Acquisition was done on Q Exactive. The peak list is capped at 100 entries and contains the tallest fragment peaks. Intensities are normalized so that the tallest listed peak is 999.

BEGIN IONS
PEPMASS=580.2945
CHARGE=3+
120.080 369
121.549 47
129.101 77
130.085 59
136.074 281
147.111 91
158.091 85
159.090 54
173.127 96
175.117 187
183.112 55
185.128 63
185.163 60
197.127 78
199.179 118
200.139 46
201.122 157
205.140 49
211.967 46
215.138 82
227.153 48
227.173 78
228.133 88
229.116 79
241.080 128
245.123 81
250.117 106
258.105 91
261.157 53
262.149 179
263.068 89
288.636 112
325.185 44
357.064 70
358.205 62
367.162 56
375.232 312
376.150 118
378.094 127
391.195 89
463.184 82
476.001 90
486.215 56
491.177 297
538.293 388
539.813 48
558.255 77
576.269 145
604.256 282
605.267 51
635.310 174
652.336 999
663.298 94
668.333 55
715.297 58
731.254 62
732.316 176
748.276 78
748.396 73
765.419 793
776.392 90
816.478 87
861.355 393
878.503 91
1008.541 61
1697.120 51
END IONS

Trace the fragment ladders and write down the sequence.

At charge 3+, a precursor m/z of 580.2945 gives a neutral mass of 1737.862 Da.

Reading the y ions from the C-terminus, with water plus a proton (19.018) as the start:
y1 175.117: +156.099 = R
y2 262.149: +87.032 = S
y3 375.232: +113.083 = L/I
y4 538.293: +163.061 = Y
y5 652.336: +114.043 = N
y6 765.419: +113.083 = L/I
y7 878.503: +113.084 = L/I
The whole peptide (MH+) lies 860.37 above the last y ion, matching an unread stretch

With a proton (1.007) as the starting point, the b ladder from the N-terminus reads:
b2 229.116: +228.109 = tentatively D + L/I, or E + V, or M + P, order unknown
b3 376.150: +147.034 = M(+15.99)
b4 491.177: +115.027 = D
b5 604.256: +113.079 = L/I
b6 732.316: +128.060 = Q
b7 861.355: +129.039 = E

Reading, N- to C-terminus: <gap 228.109>M(ox)DLQELLNYLSR (unresolved stretches are given as masses). Any L could be I.

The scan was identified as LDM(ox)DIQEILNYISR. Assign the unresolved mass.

228.109: LD, 228.111 by calculation
The whole peptide comes to 1737.861 Da, against 1737.862 measured.

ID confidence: firm, 99%
Peak labels: imm Y = 136.074 | y1-17 = 158.091 | y1 = 175.117 | IL-28 internal = 199.179 | LN-28 internal = 200.139 | a2 = 201.122 | IL internal = 227.173 | LN internal = 228.133 | b2 = 229.116 | y2-17 = 245.123 | QE internal = 258.105 | y2 = 262.149 | DM(ox) internal = 263.068 | y3-17 = 358.205 | y3 = 375.232 | b3 = 376.150 | DM(ox)D internal = 378.094 | LNY internal = 391.195 | a4 = 463.184 | DIQE internal = 486.215 | b4 = 491.177 | y4 = 538.293 | a5 = 576.269 | b5 = 604.256 | b5+i = 605.267 | y5-17 = 635.310 | y5 = 652.336 | b6-17 = 715.297 | b6 = 732.316 | y6-17 = 748.396 | y6 = 765.419 | b7 = 861.355 | y7 = 878.503